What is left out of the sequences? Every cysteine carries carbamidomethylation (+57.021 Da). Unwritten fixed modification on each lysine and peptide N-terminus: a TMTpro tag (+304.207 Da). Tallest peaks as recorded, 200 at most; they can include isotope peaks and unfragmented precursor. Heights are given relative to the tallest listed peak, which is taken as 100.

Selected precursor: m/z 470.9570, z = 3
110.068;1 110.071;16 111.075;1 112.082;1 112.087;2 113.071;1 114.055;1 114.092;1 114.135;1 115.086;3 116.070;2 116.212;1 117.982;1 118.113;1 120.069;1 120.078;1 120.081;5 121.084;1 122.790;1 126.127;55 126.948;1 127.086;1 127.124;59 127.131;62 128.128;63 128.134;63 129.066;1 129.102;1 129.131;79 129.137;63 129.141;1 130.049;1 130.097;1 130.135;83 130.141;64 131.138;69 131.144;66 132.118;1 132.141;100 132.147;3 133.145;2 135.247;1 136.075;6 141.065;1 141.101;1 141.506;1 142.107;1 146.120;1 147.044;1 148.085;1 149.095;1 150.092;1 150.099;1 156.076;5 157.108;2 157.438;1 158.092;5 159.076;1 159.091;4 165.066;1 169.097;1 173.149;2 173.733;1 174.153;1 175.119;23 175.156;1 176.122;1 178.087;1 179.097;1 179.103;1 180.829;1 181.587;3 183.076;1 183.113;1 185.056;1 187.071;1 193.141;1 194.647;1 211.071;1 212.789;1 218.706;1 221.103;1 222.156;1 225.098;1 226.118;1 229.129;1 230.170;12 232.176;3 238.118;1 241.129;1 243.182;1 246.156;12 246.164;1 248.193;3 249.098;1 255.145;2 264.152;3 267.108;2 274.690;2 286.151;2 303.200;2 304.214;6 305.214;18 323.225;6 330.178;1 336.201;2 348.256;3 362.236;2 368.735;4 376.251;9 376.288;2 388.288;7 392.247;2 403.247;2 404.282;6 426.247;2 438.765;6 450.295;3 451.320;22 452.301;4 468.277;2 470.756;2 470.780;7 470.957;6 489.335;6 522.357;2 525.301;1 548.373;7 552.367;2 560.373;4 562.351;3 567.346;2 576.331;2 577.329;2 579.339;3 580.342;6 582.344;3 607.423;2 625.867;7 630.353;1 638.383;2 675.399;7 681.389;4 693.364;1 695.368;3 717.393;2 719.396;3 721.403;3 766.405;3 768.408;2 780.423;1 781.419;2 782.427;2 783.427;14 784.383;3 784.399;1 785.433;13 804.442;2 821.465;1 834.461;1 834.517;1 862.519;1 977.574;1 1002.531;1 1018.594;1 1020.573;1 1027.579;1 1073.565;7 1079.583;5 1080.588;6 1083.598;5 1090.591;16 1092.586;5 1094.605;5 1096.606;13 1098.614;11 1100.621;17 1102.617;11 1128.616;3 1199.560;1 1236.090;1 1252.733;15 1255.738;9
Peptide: ALADEKR (confidence 90%)
Modified residues: only the fixed ones
Molecular formula: C49[13C]14H109N13[15N]4O18
Theoretical neutral mass: 1409.8488 Da
Mass error: +0.3 ppm
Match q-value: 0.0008
Observed mass: 1409.849 Da
Residues whose order the peaks leave open: none
Ions assigned: 112.087: immonium R-NH3; 126.127: reporter ion; 127.124: reporter ion; 127.131: reporter ion; 128.128: reporter ion; 128.134: reporter ion; 129.131: reporter ion; 129.137: reporter ion; 129.141: reporter ion; 130.135: reporter ion; 130.141: reporter ion; 131.138: reporter ion; 131.144: reporter ion; 132.141: reporter ion; 132.147: reporter ion; 133.145: reporter ion; 157.108: y1-H2O; 158.092: y1-NH3; 175.119: y1; 176.122: y1 isotope; 304.214: y2²⁺; 305.214: cleaved tag; 348.256: a1; 368.735: y3²⁺; 376.251: b1; 426.247: y4²⁺; 470.957: precursor³⁺; 489.335: b2; 560.373: b3; 607.423: y2; 675.399: b4; 804.442: b5; 834.461: y4-NH3; 1018.594: y6-NH3

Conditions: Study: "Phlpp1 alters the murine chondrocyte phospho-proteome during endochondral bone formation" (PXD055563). The sample under study is from Mus musculus. Sample conditions: material: chondrocytes; extract: total protein (unenriched); fraction: 05. Digestion enzyme: trypsin. Spectra were acquired on Orbitrap Fusion Lumos.